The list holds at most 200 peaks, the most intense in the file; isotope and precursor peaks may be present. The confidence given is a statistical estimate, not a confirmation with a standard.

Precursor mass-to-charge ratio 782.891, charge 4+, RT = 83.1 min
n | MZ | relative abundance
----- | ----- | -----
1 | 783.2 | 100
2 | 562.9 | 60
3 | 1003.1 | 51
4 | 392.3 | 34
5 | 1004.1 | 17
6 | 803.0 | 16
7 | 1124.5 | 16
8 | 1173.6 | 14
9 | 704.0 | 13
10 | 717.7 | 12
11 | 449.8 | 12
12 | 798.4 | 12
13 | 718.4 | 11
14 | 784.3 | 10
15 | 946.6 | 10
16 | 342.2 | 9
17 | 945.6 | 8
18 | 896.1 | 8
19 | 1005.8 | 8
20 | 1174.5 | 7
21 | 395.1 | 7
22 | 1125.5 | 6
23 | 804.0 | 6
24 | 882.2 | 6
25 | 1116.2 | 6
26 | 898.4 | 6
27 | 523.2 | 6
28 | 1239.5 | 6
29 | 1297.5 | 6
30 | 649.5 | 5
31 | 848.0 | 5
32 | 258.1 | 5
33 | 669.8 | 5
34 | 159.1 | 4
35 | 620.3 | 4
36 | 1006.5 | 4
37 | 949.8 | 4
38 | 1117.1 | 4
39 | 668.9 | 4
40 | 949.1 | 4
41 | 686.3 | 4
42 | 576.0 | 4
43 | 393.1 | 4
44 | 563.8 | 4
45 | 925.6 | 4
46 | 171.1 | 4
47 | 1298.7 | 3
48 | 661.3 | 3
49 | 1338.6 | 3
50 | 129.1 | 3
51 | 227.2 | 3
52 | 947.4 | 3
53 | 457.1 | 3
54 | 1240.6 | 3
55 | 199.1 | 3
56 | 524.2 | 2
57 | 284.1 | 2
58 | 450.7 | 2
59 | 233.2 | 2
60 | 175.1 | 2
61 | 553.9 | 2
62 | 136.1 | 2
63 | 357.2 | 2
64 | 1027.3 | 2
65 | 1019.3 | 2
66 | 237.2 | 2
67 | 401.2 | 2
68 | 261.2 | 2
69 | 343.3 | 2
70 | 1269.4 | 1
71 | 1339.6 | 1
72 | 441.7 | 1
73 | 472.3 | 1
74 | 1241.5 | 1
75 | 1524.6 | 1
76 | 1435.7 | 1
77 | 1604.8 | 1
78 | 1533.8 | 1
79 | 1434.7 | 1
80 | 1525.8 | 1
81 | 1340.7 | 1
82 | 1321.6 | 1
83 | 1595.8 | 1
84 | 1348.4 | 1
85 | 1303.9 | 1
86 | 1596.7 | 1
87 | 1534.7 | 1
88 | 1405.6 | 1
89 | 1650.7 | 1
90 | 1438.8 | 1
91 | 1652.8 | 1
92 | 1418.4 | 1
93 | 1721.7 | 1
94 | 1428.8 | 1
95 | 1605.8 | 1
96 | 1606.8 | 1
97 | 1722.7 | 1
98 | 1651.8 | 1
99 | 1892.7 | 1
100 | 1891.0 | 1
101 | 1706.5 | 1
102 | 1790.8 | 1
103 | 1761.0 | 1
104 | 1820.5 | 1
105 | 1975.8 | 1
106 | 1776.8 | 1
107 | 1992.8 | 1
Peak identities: none
Suggested sequence: none found
Observed mass: 3127.535 Da

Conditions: The peptides result from digestion with trypsin. Data were collected with HCD fragmentation on Orbitrap Fusion. Expect fragment mass errors of up to 0.5 m/z.